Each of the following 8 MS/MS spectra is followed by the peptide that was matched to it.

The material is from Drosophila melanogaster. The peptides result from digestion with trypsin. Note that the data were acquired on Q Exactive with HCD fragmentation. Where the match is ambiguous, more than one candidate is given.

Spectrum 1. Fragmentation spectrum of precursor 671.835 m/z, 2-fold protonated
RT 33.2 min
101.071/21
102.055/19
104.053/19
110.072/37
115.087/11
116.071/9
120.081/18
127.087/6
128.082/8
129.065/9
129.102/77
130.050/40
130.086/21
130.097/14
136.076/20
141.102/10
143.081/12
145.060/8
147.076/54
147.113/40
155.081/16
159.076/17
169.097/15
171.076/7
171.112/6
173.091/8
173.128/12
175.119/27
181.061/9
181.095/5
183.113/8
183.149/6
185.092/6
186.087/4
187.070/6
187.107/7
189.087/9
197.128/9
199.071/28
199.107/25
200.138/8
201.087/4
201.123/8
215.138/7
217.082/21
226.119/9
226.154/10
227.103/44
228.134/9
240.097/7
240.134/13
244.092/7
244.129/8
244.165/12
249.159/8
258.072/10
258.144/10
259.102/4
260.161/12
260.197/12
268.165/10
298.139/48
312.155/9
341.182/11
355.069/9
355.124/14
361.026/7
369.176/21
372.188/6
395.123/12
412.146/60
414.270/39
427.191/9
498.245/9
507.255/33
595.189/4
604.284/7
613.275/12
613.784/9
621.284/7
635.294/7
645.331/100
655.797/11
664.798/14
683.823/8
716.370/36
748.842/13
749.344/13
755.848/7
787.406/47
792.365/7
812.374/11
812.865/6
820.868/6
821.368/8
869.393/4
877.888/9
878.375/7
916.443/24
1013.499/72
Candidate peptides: {"ESLPEAAPATGGSR": "99%"}
PTMs: none; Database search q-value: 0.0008; Precursor neutral mass: 1341.655 Da; Stretches of unproven order: E1-S2, P8-S13
Annotated peaks: a1+ 102.055; y1+ 175.119; a2+ 189.087; b2-H2O+ 199.071; b2+ 217.082; internal AAP 240.134; internal PEA 298.139; b3-H2O+ 312.155; internal APAT 341.182; internal PEAA 369.176; y11-H2O++ 498.245; y11++ 507.255; y7+ 645.331; y8+ 716.370; y9+ 787.406; y10+ 916.443; y11+ 1013.499

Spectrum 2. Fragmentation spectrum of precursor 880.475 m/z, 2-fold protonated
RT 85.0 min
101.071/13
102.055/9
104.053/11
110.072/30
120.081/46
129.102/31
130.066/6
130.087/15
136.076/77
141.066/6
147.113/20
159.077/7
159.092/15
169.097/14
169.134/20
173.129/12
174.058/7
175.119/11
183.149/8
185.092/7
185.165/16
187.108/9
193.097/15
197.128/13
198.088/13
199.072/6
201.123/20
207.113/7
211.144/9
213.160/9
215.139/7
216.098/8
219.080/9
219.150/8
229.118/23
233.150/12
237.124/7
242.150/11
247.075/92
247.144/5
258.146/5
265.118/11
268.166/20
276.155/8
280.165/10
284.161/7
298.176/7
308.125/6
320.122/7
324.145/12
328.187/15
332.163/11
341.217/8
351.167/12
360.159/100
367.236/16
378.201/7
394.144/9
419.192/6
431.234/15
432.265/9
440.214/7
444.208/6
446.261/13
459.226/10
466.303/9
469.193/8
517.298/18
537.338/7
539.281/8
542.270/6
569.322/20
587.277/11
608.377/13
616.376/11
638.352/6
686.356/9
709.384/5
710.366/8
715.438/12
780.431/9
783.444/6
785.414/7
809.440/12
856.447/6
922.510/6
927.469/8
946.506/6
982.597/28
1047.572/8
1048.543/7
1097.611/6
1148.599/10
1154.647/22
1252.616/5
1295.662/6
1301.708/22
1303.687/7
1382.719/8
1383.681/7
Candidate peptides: {"MDLVFGDPAVVVAAVEK": "90%"}
PTMs: none; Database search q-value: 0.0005; Precursor neutral mass: 1758.935 Da; Stretches of unproven order: M1-D2, P8-V10, A14-V15
Annotated peaks: immonium E 102.055; immonium M 104.053; immonium F 120.081; y1-H2O+ 129.102; y1-NH3+ 130.087; y1+ 147.113; a2+ 219.080; internal VAA 242.150; b2+ 247.075; y2-H2O+ 258.146; internal PAV 268.166; y2+ 276.155; internal FGD 320.122; internal DLV 328.187; a3+ 332.163; internal VVAA 341.217; b3+ 360.159; internal PAVV 367.236; internal VFGD 419.192; a4+ 431.234; y4+ 446.261; b4+ 459.226; internal PAVVV 466.303; y5+ 517.298; internal PAVVVA 537.338; y6+ 616.376; y7+ 715.438; y10+ 982.597; y11+ 1097.611; y12+ 1154.647; y13+ 1301.708

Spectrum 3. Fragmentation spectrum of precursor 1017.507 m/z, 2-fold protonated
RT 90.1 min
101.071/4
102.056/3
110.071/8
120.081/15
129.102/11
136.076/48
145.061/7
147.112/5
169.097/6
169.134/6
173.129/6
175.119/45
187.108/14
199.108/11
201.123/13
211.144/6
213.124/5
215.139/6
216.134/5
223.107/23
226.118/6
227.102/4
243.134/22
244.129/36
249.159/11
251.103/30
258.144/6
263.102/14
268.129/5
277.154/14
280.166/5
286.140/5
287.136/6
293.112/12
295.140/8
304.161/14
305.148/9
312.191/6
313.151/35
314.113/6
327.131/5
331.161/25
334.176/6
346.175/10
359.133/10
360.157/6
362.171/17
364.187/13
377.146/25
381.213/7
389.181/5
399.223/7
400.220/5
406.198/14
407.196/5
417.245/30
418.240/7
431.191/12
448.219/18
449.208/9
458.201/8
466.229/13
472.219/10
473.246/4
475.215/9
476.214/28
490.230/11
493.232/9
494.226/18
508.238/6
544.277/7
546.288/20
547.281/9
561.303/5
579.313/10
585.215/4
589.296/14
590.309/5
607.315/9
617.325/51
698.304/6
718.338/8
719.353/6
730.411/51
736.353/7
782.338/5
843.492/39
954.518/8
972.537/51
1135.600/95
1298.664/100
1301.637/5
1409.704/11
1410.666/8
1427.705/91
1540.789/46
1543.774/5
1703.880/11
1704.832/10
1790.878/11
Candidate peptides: {"SGVSYLEYYEILAEIER": "99%"}
PTMs: none; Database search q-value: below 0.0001; Precursor neutral mass: 2032.999 Da; Stretches of unproven order: S1-G2
Annotated peaks: immonium E 102.056; immonium Y 136.076; b2+ 145.061; internal VS-H2O 169.097; y1+ 175.119; internal VS 187.108; internal LE-CO 215.139; a3+ 216.134; internal SY-CO 223.107; b3-H2O+ 226.118; internal LE 243.134; b3+ 244.129; internal YL-CO 249.159; internal SY 251.103; internal YL 277.154; y2-NH3+ 287.136; internal EY 293.112; y2+ 304.161; b4-H2O+ 313.151; b4+ 331.161; internal SYL-H2O 346.175; internal SYL 364.187; y3-NH3+ 400.220; internal YLE 406.198; internal GVSY 407.196; y3+ 417.245; a5+ 466.229; b5-H2O+ 476.214; internal SYLE 493.232; b5+ 494.226; y4+ 546.288; a6+ 579.313; b6-H2O+ 589.296; b6+ 607.315; y5+ 617.325; b7-H2O+ 718.338; y6+ 730.411; b7+ 736.353; y7+ 843.492; y8-H2O+ 954.518; y8+ 972.537; y9+ 1135.600; y10+ 1298.664; y11-H2O+ 1409.704; y11+ 1427.705; y12+ 1540.789; y14+ 1790.878

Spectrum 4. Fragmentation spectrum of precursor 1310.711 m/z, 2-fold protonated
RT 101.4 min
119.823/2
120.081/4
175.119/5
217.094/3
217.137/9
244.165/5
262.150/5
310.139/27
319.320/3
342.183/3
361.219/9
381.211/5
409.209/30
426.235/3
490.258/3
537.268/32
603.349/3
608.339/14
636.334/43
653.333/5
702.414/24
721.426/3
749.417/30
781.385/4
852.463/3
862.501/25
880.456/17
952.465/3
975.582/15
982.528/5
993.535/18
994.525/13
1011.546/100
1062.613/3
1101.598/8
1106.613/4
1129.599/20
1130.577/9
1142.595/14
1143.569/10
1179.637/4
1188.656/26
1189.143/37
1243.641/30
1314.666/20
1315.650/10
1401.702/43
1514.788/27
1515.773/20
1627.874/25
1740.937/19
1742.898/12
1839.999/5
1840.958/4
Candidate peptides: {"MLPPDVQVILLSATMPPDVLEVSR": "99%"}
PTMs: none; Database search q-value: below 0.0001; Precursor neutral mass: 2619.407 Da; Stretches of unproven order: M1-L2, P4-V6, P16-D18
Annotated peaks: y1+ 175.119; a2+ 217.137; y2+ 262.150; internal PPD 310.139; b3+ 342.183; y3+ 361.219; internal PPDV 409.209; y4+ 490.258; internal PPDVQ 537.268; y5+ 603.349; internal PPDVQV 636.334; b6+ 653.333; y6+ 702.414; b7+ 781.385; a8+ 852.463; b8+ 880.456; b9+ 993.535; y9-NH3+ 994.525; y9+ 1011.546; b10+ 1106.613; y10+ 1142.595; y22-H2O++ 1179.637; y22++ 1188.656; y11+ 1243.641; y12+ 1314.666; y13+ 1401.702; y14+ 1514.788; y15+ 1627.874; y16+ 1740.937; y17+ 1839.999

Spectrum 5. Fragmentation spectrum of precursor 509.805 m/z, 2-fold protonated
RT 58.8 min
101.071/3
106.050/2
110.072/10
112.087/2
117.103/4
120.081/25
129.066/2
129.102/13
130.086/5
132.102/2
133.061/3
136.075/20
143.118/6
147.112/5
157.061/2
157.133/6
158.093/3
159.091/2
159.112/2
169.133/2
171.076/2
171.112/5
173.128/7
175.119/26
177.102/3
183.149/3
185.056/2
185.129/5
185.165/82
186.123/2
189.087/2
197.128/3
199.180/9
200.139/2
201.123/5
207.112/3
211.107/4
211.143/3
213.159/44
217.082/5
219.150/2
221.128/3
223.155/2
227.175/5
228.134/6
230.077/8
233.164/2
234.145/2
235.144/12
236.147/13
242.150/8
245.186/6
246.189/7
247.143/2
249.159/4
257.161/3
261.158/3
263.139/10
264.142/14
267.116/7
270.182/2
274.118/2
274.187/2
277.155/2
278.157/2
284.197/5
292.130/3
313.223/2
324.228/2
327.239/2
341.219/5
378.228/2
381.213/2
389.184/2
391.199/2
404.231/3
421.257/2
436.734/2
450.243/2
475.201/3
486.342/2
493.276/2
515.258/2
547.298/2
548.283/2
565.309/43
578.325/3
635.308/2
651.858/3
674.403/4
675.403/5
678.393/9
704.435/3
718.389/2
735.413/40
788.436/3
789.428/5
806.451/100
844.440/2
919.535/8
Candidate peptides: {"VLAGIGSFVR": "99%"}
PTMs: none; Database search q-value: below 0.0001; Precursor neutral mass: 1017.595 Da; Stretches of unproven order: G6-S7
Annotated peaks: internal AG-CO 101.071; immonium R-NH3 112.087; immonium F 120.081; internal AG 129.066; internal GI-CO 143.118; internal LA-CO 157.133; y1-NH3+ 158.093; internal GI 171.112; y1+ 175.119; internal LA 185.129; a2+ 185.165; b2+ 213.159; internal FV-CO 219.150; internal GIG 228.134; internal LAG 242.150; internal FV 247.143; y2-NH3+ 257.161; internal GSF-H2O 274.118; y2+ 274.187; b3+ 284.197; internal GSF 292.130; a4+ 313.223; b4+ 341.219; internal GSFV 391.199; y3-NH3+ 404.231; y3+ 421.257; y5-H2O+ 547.298; y5-NH3+ 548.283; y5+ 565.309; y6+ 678.393; y7-NH3+ 718.389; y7+ 735.413; y8-H2O+ 788.436; y8-NH3+ 789.428; y8+ 806.451; y9+ 919.535

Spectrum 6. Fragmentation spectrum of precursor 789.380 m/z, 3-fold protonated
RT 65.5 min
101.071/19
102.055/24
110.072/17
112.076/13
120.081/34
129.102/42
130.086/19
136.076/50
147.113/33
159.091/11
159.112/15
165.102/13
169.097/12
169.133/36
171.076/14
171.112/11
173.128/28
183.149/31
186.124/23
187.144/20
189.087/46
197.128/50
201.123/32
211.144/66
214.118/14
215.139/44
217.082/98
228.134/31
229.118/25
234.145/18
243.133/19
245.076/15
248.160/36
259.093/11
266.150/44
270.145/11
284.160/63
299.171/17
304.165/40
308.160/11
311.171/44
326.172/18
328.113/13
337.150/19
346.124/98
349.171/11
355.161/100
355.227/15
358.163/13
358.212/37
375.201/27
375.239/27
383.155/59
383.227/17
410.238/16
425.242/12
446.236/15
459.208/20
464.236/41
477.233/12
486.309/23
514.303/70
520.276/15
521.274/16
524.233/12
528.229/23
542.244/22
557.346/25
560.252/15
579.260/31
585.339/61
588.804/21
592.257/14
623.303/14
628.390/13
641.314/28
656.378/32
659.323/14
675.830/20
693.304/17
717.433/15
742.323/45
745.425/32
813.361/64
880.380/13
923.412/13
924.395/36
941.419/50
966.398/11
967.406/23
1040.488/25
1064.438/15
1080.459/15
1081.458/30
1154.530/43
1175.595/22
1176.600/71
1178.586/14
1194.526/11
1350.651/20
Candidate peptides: {"SEEITVLDEPVNVQAYDSETK": "99%"}
PTMs: none; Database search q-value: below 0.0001; Precursor neutral mass: 2365.118 Da; Stretches of unproven order: S1-E2, L7-E9, P10-V11, S18-E19
Annotated peaks: immonium Q 101.071; immonium E 102.055; y1-H2O+ 129.102; y1-NH3+ 130.086; immonium Y 136.076; y1+ 147.113; a2+ 189.087; b2+ 217.082; y2+ 248.160; internal VQA 299.171; internal EPV-H2O 308.160; internal PVN 311.171; internal EPV 326.172; b3-H2O+ 328.113; b3+ 346.124; internal LDE 358.163; internal PVNV 410.238; b4+ 459.208; y4+ 464.236; b5-H2O+ 542.244; b5+ 560.252; y5+ 579.260; b6-H2O+ 641.314; b6+ 659.323; y12++ 675.830; y6+ 742.323; y7+ 813.361; y8-H2O+ 923.412; y8-NH3+ 924.395; y8+ 941.419; y9+ 1040.488; y10+ 1154.530; y12+ 1350.651

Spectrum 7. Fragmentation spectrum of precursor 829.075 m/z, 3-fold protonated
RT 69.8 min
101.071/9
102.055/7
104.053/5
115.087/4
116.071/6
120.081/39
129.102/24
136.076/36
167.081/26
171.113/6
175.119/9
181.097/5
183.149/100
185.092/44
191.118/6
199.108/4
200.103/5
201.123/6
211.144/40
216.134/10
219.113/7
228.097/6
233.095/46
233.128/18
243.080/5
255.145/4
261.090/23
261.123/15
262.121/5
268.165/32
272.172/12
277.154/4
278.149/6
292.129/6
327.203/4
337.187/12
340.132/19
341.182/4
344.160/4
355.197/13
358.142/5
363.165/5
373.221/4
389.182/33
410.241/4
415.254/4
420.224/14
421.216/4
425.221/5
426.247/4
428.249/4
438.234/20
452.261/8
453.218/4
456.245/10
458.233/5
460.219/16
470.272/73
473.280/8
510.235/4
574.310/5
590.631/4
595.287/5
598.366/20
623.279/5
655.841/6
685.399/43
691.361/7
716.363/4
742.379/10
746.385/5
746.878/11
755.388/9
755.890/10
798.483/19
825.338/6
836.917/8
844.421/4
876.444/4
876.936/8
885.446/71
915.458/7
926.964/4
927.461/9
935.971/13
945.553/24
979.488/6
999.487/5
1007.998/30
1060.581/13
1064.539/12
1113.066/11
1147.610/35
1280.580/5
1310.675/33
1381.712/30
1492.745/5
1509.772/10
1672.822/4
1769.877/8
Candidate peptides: {"EMPLGSTPYQAYSDFLSKPTPR": "99%"}
PTMs: none; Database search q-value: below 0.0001; Precursor neutral mass: 2484.203 Da; Stretches of unproven order: E1-M2
Annotated peaks: immonium Q 101.071; a1+ 102.055; immonium M 104.053; immonium F 120.081; immonium Y 136.076; internal LG 171.113; y1+ 175.119; internal TP-H2O 181.097; internal PL-CO 183.149; internal TP 199.108; internal QA 200.103; internal LS 201.123; internal PL 211.144; internal SK 216.134; a2+ 233.095; internal PY-CO 233.128; b2-H2O+ 243.080; y2-NH3+ 255.145; b2+ 261.090; internal PY 261.123; internal PLG 268.165; y2+ 272.172; internal YQ 292.129; internal KPT 327.203; b3-H2O+ 340.132; internal PLGS 355.197; b3+ 358.142; internal YQA 363.165; y3+ 373.221; internal PYQ 389.182; y4-H2O+ 452.261; b4-H2O+ 453.218; internal PLGST 456.245; internal PYQA 460.219; y4+ 470.272; y8++ 473.280; b5-H2O+ 510.235; y10++ 574.310; y5+ 598.366; internal PYQAY 623.279; y11++ 655.841; y6+ 685.399; y12++ 691.361; y20+++ 742.379; y13-H2O++ 746.385; y13-NH3++ 746.878; y13++ 755.388; y13++ iso1 755.890; y7+ 798.483; y14++ 836.917; y15-H2O++ 876.444; y15-NH3++ 876.936; y15++ 885.446; y16-H2O++ 926.964; y16-NH3++ 927.461; y16++ 935.971; y8+ 945.553; y17++ 979.488; y18++ 1007.998; y9+ 1060.581; y19++ 1064.539; y20++ 1113.066; y10+ 1147.610; y11+ 1310.675; y12+ 1381.712; y13-NH3+ 1492.745; y13+ 1509.772; y14+ 1672.822; y15+ 1769.877

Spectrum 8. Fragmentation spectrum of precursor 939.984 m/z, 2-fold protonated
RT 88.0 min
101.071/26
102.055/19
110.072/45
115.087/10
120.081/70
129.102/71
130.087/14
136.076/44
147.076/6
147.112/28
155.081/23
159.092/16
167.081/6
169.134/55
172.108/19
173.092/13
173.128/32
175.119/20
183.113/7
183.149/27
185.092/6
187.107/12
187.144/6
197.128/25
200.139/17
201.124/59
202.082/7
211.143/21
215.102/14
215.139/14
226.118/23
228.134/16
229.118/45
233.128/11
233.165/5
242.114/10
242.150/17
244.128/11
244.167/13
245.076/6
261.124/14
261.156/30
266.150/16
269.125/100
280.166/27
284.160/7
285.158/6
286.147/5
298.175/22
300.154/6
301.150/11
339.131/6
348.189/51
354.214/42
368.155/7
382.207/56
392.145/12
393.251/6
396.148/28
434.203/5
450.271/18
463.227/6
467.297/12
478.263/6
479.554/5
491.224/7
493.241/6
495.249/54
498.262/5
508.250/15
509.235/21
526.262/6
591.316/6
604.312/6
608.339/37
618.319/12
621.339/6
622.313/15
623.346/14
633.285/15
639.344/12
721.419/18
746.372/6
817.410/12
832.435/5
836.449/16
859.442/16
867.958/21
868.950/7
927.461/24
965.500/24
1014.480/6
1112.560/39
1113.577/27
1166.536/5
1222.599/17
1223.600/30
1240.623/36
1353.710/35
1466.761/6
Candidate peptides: {"GSPGNLLQFEDILFSNK": "99%"}
PTMs: none; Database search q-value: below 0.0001; Precursor neutral mass: 1877.953 Da; Stretches of unproven order: G1-S2, G4-L6
Annotated peaks: immonium Q 101.071; immonium E 102.055; immonium F 120.081; y1-H2O+ 129.102; y1-NH3+ 130.087; y1+ 147.112; b3+ 242.114; y2-NH3+ 244.128; y2+ 261.156; internal PGN 269.125; internal GNL 285.158; y3+ 348.189; internal PGNL 382.207; internal FED 392.145; b5-NH3+ 396.148; y4+ 495.249; b6-H2O+ 508.250; b6-NH3+ 509.235; b6+ 526.262; y5-NH3+ 591.316; y5+ 608.339; b7-H2O+ 621.339; b7-NH3+ 622.313; internal PGNLLQ 623.346; b7+ 639.344; y6+ 721.419; y7+ 836.449; y15-NH3++ 859.442; y15++ 867.958; y8+ 965.500; y9+ 1112.560; y10-H2O+ 1222.599; y10-NH3+ 1223.600; y10+ 1240.623; y11+ 1353.710